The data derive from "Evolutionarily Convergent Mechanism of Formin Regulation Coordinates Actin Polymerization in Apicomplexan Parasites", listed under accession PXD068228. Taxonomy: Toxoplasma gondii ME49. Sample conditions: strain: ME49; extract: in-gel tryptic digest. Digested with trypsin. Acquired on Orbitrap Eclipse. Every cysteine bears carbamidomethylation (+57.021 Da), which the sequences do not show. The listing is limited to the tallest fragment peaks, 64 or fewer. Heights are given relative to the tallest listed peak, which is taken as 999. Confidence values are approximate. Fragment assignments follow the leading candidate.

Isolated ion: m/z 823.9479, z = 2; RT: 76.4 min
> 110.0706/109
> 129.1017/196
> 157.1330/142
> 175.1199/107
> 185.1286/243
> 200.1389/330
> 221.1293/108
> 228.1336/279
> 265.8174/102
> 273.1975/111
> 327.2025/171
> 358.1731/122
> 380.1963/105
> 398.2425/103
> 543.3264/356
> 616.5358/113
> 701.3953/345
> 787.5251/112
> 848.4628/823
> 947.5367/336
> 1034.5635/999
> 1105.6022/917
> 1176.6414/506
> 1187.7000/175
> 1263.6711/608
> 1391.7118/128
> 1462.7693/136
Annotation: [(1034.5635, "y10"), (1105.6022, "y11"), (848.4628, "y8"), (1263.6711, "y13"), (1176.6414, "y12"), (543.3264, "y5"), (701.3953, "y7"), (947.5367, "y9"), (185.1286, "b2"), (157.1330, "a2"), (1462.7693, "y15"), (358.1731, "AQSA internal"), (175.1199, "y1")]
Suggested sequence: AIAQSAASVFSAPASLR [99%]
Mods: none; Elemental formula: C72H119N21O23; Calculated mass: 1645.8788 Da; Mass error: +1.5 ppm; Backbone bonds with an ion: 10 of 16; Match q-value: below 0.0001; Source protein: Uncharacterized protein (TGME49_267650, S8EYV4); Protein positions: 1160-1176; Protein's organism: Toxoplasma gondii; Residues whose order the peaks leave open: A1-I2, A3-Q4, S11-A12, P13-L16